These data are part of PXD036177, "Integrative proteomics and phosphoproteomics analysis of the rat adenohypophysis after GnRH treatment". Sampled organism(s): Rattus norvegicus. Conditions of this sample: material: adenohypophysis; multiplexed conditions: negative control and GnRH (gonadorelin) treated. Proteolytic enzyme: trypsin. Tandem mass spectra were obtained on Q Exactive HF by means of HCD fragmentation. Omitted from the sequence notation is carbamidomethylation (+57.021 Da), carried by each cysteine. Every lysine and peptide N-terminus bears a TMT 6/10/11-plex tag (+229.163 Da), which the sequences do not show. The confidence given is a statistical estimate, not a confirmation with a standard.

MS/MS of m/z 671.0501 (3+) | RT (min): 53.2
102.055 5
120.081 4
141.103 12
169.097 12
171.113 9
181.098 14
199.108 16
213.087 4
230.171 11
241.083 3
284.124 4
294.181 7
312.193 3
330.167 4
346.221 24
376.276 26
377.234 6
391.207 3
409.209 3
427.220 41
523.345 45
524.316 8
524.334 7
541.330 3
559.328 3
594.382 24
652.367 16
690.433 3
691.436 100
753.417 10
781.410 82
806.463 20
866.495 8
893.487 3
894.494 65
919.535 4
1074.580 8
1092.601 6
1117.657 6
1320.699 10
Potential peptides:
1) FFQELPTLDPAFK | firm, 99%
Modified residues: only the fixed ones
Elemental formula: C92[13C]8H149N17[15N]2O24
Calculated mass: 2010.1232 Da
Precursor mass error: +2.6 ppm
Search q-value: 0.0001
Source protein: Pyridoxal-dependent decarboxylase domain-containing protein 1 (Pdxdc1, A0A1W2Q6L1)
Neutral mass: 2010.128 Da
Residues whose order the peaks leave open: F1-Q3, P6-T7
Peak identities: {"y4": 691.44, "b4": 781.41, "b5": 894.49, "y2": 523.35, "internal PTLD": 427.22, "y1": 376.28, "y3": 594.38, "y4++": 346.22, "y5": 806.46, "b3": 652.37, "internal PT": 199.11, "internal PT-H2O": 181.10, "internal PA": 169.10, "internal PA-CO": 141.10, "whole tag": 230.17, "a4": 753.42, "b9": 1320.70, "internal PT-CO": 171.11, "b7-H2O": 1074.58, "a5": 866.50, "internal LPT-H2O": 294.18, "y8": 1117.66, "b7": 1092.60, "imm(E)": 102.06, "internal TLD": 330.17, "imm(F)": 120.08, "internal DP": 213.09, "internal DPA": 284.12, "internal LPT": 312.19, "y8++": 559.33}